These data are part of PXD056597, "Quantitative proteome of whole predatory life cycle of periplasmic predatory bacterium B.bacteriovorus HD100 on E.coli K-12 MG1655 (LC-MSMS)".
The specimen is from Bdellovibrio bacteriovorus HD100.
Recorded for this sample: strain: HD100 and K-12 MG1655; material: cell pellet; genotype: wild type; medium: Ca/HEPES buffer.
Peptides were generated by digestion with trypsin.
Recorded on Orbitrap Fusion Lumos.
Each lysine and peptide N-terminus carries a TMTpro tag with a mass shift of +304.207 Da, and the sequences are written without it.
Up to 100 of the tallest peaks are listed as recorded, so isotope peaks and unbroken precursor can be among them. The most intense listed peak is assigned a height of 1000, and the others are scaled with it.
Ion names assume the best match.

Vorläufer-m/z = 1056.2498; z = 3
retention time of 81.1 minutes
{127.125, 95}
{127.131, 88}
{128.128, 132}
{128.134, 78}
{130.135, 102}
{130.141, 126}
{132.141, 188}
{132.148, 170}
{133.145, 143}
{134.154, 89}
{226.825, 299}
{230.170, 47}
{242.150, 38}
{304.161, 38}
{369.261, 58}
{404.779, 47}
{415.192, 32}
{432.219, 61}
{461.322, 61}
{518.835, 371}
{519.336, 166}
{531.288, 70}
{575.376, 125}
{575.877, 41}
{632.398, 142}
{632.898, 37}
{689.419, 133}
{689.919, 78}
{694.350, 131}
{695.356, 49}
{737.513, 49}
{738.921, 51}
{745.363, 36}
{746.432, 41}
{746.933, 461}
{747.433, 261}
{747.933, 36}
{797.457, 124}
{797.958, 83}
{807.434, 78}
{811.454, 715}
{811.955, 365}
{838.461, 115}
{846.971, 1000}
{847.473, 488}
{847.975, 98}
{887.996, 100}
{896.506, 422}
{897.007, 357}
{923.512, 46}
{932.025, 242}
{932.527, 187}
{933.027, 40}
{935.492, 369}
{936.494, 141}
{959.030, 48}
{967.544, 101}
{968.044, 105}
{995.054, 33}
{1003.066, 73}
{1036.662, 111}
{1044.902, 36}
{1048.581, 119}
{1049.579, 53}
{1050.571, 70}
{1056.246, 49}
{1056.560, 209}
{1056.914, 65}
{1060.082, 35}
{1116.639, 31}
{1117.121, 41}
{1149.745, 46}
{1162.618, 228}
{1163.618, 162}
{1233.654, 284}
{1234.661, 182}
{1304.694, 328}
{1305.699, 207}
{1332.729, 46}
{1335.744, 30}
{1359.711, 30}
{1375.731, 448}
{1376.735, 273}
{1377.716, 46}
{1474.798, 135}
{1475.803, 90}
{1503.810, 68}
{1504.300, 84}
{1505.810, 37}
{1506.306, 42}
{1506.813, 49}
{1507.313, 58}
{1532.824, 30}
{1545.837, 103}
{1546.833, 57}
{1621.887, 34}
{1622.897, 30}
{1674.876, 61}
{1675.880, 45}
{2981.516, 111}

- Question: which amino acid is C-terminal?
  It is arginine (R).

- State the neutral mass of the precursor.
  It comes to 3165.728 Da, via (m/z − 1.00728) × 3.

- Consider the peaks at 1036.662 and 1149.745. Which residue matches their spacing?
  The step is 113.083; leucine or isoleucine (L/I) has residue mass 113.084 and matches it.

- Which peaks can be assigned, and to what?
  - y2+, 304.16
- y3+, 432.22
- y4+, 531.29
- y5+, 694.35
- y6+, 807.43
- y8+, 935.49
- y9+, 1048.58
- y10+, 1162.62
- y11+, 1233.65
- y12+, 1304.69
- y13+, 1375.73
- y14+, 1474.80
- y15+, 1545.84
- y16+, 1674.88
- b1+, 737.51
- b1++, 369.26
- b2++, 404.78
- b3++, 461.32
- b4+, 1036.66
- b4++, 518.84
- b5+, 1149.75
- b5++, 575.38
- b6++, 632.40
- b7++, 689.42
- b8++, 746.93
- b9+, 1621.89
- b9++, 811.45
- b10++, 846.97
- b11++, 896.51
- b12++, 932.03
- b13++, 967.54
- b14++, 1003.07
- b15++, 1060.08
- y3-NH3+, 415.19
- b10-NH3++, 838.46
- b11-NH3++, 888.00
- b12-NH3++, 923.51
- b13-NH3++, 959.03
- p-NH3+++, 1050.57
- p+++, 1056.25
- internal-AVA, 242.15
- reporter, 127.13
- reporter, 127.13
- reporter, 128.13
- reporter, 128.13
- reporter, 130.14
- reporter, 130.14
- reporter, 132.14
- reporter, 132.15
- reporter, 133.15
- reporter, 134.15
- b4++ 13C, 519.34
- b5++ 13C, 575.88
- b6++ 13C, 632.90
- b7++ 13C, 689.92
- y5+ 13C, 695.36
- b8++ 13C, 747.43
- b8++ 13C2, 747.93
- b9++ 13C, 811.96
- b10++ 13C, 847.47
- b10++ 13C2, 847.98
- b11++ 13C, 897.01
- b12++ 13C, 932.53
- b12++ 13C2, 933.03
- y8+ 13C, 936.49
- b13++ 13C, 968.04
- y9+ 13C, 1049.58
- y10+ 13C, 1163.62
- y11+ 13C, 1234.66
- y12+ 13C, 1305.70
- y13+ 13C, 1376.74
- y14+ 13C, 1475.80
- y15+ 13C, 1546.83
- b9+ 13C, 1622.90
- y16+ 13C, 1675.88

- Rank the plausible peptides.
  1. KALDINNDEAVAAANLGAIYVQER [99%]